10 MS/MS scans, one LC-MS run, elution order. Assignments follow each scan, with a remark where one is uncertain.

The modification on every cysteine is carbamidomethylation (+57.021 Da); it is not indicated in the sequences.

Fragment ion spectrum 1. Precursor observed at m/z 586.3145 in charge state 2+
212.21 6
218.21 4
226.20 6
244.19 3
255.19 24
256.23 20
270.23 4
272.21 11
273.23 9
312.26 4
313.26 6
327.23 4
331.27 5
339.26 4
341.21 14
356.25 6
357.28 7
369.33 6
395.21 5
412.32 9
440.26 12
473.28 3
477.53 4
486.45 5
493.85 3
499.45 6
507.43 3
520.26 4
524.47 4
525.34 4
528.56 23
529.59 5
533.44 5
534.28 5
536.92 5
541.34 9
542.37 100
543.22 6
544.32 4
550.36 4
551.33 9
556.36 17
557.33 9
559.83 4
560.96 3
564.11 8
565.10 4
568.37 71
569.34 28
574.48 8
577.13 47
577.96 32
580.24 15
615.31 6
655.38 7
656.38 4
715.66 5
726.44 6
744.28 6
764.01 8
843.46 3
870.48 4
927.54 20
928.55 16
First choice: DKGGSAVGGGPLR picked at isotope +1
Confidence in the match: 99%
Modifications: none
Bonds covered: 5 of 12
Source protein: Synaptotagmin-3 (Syt3, O35681)
Position in protein: 86-98
Peak assignments: 556.36 y(6), 726.44 y(8) +AV, 870.48 y(10) +GS, 927.54 y(11) +G, 528.56 y(12)++ +K, 244.19 b(2) +DK, 615.31 b(7), 226.20 b(2)-H2O, 341.21 b(4)-NH3, 577.13 parent-H2O++

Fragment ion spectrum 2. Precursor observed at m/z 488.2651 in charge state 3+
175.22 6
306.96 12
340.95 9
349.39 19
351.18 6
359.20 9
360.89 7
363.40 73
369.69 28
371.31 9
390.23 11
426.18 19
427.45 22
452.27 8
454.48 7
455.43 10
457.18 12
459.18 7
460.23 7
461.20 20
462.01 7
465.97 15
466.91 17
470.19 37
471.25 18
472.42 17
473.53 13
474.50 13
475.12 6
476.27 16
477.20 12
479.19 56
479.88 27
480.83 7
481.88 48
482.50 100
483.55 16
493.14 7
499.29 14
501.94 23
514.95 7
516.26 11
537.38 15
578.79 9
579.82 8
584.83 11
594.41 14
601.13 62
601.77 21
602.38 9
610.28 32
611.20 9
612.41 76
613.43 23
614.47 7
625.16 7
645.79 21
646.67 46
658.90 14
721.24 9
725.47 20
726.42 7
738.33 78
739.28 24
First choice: KEIQLLQM[+15.9949]ANEK picked at isotope +2
Confidence in the match: 80%
Peak assignments: 390.23 y(3) +NEK, 461.20 y(4) +A, 602.38 y(10)++, 371.31 b(3) +KEI, 499.29 b(4) +Q, 612.41 b(5) +L, 306.96 b(5)++, 725.47 b(6) +L, 363.40 b(6)++, 427.45 b(7)++ +Q, 594.41 b(5)-H2O, 462.01 y(4) M+1, 613.43 b(5) M+1, 726.42 b(6) M+1

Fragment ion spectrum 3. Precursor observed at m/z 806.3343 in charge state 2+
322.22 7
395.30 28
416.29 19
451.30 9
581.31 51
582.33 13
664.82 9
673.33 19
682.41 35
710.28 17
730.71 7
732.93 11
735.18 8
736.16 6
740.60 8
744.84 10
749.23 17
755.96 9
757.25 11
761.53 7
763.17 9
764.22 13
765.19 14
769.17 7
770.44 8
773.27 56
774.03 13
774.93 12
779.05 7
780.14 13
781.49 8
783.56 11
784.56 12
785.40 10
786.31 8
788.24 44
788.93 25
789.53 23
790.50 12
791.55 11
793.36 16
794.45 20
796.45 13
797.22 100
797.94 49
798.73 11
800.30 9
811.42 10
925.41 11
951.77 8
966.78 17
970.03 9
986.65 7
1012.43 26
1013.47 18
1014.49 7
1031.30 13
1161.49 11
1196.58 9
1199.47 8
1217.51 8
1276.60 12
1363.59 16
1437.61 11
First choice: FTSDM[+15.9949]SNTEWGYR picked at isotope +2
Confidence in the match: 98%
Modifications: oxidation on M5
Bonds covered: 7 of 12
Source protein: Zinc finger ZZ-type and EF-hand domain-containing protein 1 (Zzef1, Q5SSH7)
Position in protein: 2742-2754
Peak assignments: 395.30 y(3) +GYR, 581.31 y(4) +W, 710.28 y(5) +E, 811.42 y(6) +T, 925.41 y(7) +N, 1012.43 y(8) +S, 451.30 b(4), 793.36 y(6)-H2O, 781.49 b(7)-H2O, 796.45 parent-H2O++, 797.22 parent-NH3++, 582.33 y(4) M+1, 1013.47 y(8) M+1

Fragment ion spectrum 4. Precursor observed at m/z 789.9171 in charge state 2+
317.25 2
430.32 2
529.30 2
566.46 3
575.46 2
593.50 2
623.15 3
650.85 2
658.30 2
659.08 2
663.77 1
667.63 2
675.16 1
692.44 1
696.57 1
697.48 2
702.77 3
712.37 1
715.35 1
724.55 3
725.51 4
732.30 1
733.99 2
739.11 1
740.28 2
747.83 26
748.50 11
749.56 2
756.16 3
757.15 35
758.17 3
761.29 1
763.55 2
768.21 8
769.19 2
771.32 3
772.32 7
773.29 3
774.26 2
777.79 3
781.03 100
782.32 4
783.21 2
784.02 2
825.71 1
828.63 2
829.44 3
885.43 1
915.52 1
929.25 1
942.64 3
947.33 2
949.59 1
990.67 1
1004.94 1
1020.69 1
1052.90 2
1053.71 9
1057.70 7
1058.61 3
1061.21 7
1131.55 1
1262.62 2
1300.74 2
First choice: EM[+15.9949]DKDLNSVVIAVK picked at isotope +2
Confidence in the match: 90%
Modifications: oxidation on M2
Bonds covered: 6 of 13
Source protein: Phosphofurin acidic cluster sorting protein 1 (Pacs1, Q8K212)
Position in protein: 131-144
Peak assignments: 317.25 y(3) +AVK, 829.44 y(8), 942.64 y(9) +L, 1057.70 y(10) +D, 593.50 y(11)++ +K, 724.55 y(13)++ +M[+15.9949]D, 748.50 b(6), 749.56 b(6) M+1, 1058.61 y(10) M+1

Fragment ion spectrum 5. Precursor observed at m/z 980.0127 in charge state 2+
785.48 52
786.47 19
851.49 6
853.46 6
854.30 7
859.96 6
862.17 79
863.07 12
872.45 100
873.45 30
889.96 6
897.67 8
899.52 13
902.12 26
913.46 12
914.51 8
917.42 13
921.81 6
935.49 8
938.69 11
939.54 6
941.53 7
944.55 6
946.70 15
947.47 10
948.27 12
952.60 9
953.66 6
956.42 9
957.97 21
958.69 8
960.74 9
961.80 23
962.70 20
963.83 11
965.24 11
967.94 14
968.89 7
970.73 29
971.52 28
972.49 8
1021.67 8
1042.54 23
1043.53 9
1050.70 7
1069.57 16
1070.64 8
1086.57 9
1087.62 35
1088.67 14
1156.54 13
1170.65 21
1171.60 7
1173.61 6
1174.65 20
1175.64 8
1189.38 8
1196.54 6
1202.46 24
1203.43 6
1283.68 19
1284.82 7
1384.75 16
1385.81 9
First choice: SM[+15.9949]PAGLTLQAVSPQSLQGR picked at isotope +2
Confidence in the match: 95%
Modifications: oxidation on M2
Bonds covered: 9 of 18
Source protein: Pleckstrin homology domain containing, family A member 5 (Plekha5, E9Q6H8)
Position in protein: 602-620
Peak assignments: 785.48 y(7), 872.45 y(8) +S, 971.52 y(9) +V, 1042.54 y(10) +A, 1170.65 y(11) +Q, 1283.68 y(12) +L, 1384.75 y(13) +T, 862.17 y(17)++, 935.49 y(18)++ +M[+15.9949], 786.47 y(7) M+1, 873.45 y(8) M+1, 972.49 y(9) M+1, 1043.53 y(10) M+1, 1171.60 y(11) M+1, 1284.82 y(12) M+1, 1385.81 y(13) M+1

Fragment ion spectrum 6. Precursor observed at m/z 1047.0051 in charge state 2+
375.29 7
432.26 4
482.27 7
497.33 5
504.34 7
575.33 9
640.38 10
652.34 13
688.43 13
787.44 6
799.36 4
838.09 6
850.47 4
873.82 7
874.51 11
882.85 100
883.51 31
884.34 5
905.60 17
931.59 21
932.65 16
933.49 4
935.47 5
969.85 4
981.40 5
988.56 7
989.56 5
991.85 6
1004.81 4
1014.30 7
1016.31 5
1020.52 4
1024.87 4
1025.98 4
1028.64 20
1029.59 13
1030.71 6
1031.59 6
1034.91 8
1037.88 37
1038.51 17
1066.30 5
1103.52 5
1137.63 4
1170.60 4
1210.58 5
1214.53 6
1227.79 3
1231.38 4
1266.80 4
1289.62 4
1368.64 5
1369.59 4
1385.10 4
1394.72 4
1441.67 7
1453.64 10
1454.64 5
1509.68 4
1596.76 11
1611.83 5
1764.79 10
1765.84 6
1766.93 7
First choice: QTVPASDQEM[+15.9949]NSVLAELSR picked at isotope +2
Confidence in the match: 95%
Modifications: oxidation on M10
Bonds covered: 9 of 18
Source protein: Plexin-B1 (Plxnb1, Q8CJH3)
Position in protein: 2042-2060
Peak assignments: 375.29 y(3) +LSR, 504.34 y(4) +E, 575.33 y(5) +A, 688.43 y(6) +L, 787.44 y(7) +V, 874.51 y(8) +S, 988.56 y(9) +N, 931.59 y(17)++, 497.33 b(5), 1103.52 b(10), 799.36 a(8), 1037.88 parent-NH3++, 989.56 y(9) M+1

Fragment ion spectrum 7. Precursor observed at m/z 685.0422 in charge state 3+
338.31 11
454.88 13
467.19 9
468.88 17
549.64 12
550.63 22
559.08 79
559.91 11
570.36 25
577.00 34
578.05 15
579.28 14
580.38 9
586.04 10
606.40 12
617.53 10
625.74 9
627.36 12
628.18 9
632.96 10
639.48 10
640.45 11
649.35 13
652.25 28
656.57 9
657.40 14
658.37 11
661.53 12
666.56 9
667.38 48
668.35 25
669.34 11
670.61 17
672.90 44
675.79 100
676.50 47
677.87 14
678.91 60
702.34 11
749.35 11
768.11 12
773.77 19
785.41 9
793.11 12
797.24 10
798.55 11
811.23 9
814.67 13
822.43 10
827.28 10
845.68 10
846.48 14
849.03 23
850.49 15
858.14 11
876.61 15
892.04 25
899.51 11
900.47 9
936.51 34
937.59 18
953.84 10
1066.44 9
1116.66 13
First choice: no confident match

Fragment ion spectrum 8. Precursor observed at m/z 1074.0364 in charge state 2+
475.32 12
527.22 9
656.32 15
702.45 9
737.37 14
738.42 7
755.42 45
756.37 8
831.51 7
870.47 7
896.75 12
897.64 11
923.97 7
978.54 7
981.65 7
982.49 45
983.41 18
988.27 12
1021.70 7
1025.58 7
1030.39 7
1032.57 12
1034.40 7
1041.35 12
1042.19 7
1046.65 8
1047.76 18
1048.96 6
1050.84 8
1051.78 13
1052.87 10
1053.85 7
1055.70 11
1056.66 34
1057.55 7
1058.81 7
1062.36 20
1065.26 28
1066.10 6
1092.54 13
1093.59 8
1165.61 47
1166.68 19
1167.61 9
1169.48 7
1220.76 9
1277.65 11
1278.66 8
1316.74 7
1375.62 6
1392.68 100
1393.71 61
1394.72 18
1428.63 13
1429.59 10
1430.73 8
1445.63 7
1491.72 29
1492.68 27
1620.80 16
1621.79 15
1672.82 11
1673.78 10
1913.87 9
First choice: GDQILEVN[+0.9840]GQNFENIQLSK
Confidence in the match: 99%
Modifications: deamidation on N8
Bonds covered: 13 of 18
Source protein: Rap guanine nucleotide exchange factor 2 (Rapgef2, Q8CHG7)
Position in protein: 430-448
Peak assignments: 475.32 y(4), 702.45 y(6) +NI, 831.51 y(7) +E, 978.54 y(8) +F, 1092.54 y(9) +N, 1220.76 y(10) +Q, 1277.65 y(11) +G, 1392.68 y(12) +N[+0.9840], 1491.72 y(13) +V, 1620.80 y(14) +E, 923.97 y(16)++ +IL, 988.27 y(17)++ +Q, 527.22 b(5), 656.32 b(6) +E, 755.42 b(7) +V, 870.47 b(8) +N[+0.9840], 1169.48 b(11) +GQN, 1316.74 b(12) +F, 1445.63 b(13) +E, 1672.82 b(15) +NI, 1913.87 b(17) +QL, 1375.62 y(12)-NH3, 737.37 b(7)-H2O, 1428.63 b(13)-NH3, 1065.26 parent-H2O++, 756.37 b(7) M+1, 1093.59 y(9) M+1, 1278.66 y(11) M+1, 1393.71 y(12) M+1, 1429.59 b(13)-NH3 M+1, 1492.68 y(13) M+1, 1621.79 y(14) M+1, 1673.78 b(15) M+1

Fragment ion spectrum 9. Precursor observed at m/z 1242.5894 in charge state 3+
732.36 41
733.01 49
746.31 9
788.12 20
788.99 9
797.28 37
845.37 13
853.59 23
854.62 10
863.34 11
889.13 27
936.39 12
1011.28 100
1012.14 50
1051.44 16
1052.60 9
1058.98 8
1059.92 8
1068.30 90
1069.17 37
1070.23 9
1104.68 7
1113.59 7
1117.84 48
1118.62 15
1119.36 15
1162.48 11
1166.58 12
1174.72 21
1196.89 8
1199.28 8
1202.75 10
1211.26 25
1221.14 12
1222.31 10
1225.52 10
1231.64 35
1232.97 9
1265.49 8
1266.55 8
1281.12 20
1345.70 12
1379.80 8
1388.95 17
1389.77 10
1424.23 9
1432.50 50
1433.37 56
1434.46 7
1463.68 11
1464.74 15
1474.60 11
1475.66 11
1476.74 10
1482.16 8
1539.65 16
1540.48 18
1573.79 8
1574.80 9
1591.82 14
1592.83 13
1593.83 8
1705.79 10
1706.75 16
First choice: ELEQM[+15.9949]DVSSEVNIVN[+0.9840]PFALEPTTLDNEDSDTKK picked at isotope +1
Confidence in the match: 70%
Lower-ranked matches: ELEQM[+15.9949]DVSSEVN[+0.9840]IVNPFALEPTTLDNEDSDTKK picked at isotope +1 (15%)
Source protein: Excitatory amino acid transporter 3 (Slc1a1, P51906)
Position in protein: 468-500
Peak assignments (best match): 936.39 y(8), 1051.44 y(9) +D, 1265.49 y(11) +TL, 1463.68 y(13) +PT, 732.36 y(13)++, 797.28 y(14)++ +E, 1705.79 y(15) +L, 853.59 y(15)++, 889.13 y(16)++ +A, 1011.28 y(18)++ +PF, 1068.30 y(19)++ +N[+0.9840], 1117.84 y(20)++ +V, 1174.72 y(21)++ +I, 1231.64 y(22)++ +N, 1345.70 y(24)++ +EV, 1432.50 y(26)++ +SS, 1482.16 y(27)++ +V, 1539.65 y(28)++ +D, 1281.12 y(23)++ or b(23)++, 1052.60 y(9) M+1, 1266.55 y(11) M+1

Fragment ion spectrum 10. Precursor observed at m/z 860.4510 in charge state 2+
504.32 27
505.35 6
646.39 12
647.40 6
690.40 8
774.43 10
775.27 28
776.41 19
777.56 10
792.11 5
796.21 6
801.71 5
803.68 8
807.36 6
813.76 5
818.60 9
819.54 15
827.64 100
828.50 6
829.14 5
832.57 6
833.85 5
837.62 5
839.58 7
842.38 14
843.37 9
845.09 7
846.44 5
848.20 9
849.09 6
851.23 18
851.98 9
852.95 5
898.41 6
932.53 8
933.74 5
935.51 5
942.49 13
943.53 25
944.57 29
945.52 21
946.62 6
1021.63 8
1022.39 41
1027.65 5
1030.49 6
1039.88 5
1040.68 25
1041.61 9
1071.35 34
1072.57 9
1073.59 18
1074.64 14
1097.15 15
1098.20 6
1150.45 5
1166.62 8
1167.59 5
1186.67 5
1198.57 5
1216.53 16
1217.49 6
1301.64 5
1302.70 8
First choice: KM[+15.9949]FESFIESVPLFK picked at isotope +2
Confidence in the match: 55%
Peak assignments: 504.32 y(4), 690.40 y(6) +SV, 819.54 y(7) +E, 932.53 y(8) +I, 1166.62 y(10) +SF, 1186.67 a(10), 505.35 y(4) M+1, 1167.59 y(10) M+1

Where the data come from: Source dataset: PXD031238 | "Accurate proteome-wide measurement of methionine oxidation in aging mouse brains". The sample comes from Mus musculus. The study presents a stable-isotope (16O/18O hydrogen peroxide) blocking method, MobB, to quantify low in vivo methionine oxidation proteome-wide. It was applied to brain cortices of young (6 months) and old (20 months) male mice, three animals per age, with isotope titration points and technical replicates. Sample details: strain: C57BL/6; material: brain cortex. The protease here was trypsin. Peptides were fragmented with CID and the spectra were recorded on Orbitrap Fusion Lumos. Expect fragment mass errors of up to 0.5 m/z.